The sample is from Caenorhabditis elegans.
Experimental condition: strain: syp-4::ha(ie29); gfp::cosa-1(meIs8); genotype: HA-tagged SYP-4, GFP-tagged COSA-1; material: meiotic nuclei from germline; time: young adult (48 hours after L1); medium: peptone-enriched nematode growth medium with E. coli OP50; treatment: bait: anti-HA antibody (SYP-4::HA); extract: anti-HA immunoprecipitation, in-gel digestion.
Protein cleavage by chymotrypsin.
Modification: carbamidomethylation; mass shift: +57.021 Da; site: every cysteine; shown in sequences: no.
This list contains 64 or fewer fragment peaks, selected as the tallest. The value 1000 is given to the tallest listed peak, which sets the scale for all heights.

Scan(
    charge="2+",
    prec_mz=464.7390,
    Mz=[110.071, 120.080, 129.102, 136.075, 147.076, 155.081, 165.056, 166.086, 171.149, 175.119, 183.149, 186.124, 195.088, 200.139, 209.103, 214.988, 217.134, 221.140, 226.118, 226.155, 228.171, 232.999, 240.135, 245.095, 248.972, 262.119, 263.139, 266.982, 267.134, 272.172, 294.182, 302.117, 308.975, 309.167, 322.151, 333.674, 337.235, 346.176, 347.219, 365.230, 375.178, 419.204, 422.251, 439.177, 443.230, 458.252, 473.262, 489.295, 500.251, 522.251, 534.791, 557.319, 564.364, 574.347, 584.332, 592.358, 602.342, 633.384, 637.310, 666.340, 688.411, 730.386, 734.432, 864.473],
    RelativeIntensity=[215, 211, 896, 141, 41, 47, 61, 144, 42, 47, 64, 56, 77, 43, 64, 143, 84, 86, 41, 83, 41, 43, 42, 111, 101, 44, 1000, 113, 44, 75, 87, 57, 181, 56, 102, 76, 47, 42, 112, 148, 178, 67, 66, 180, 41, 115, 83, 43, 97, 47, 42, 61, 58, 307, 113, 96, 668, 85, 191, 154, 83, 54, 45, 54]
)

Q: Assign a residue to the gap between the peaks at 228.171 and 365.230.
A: Difference 137.059, in line with histidine (H) (residue mass 137.059).

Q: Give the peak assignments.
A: [(110.07, "H immonium"), (120.08, "F immonium"), (166.09, "y1"), (228.17, "b2"), (263.14, "y2"), (302.12, "int. GPM[+15.9949]"), (333.67, "b6++"), (337.24, "a3"), (346.18, "y3-CH4SO"), (347.22, "b3-H2O"), (365.23, "b3"), (422.25, "b4"), (439.18, "int. HGPM[+15.9949]"), (443.23, "y4-CH4SO"), (500.25, "y5-CH4SO"), (602.34, "b6-CH4SO"), (637.31, "y6-CH4SO"), (666.34, "b6")]

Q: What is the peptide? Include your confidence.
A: KVHGPM[+15.9949]PF [near certain, 99%]

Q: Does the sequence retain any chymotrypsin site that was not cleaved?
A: Count: 0.

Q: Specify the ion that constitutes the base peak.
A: The annotation at m/z 263.139 is y2, which stands for the last 2 residues (PF), charge 1+.

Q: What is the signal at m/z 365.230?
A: m/z 365.230 is identified as b3, representing the first 3 residues (KVH), charge 1+.

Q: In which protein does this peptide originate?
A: Peptidase M24 domain-containing protein (CELE_W08E12.7, Q9N5B3), residues 282 to 289.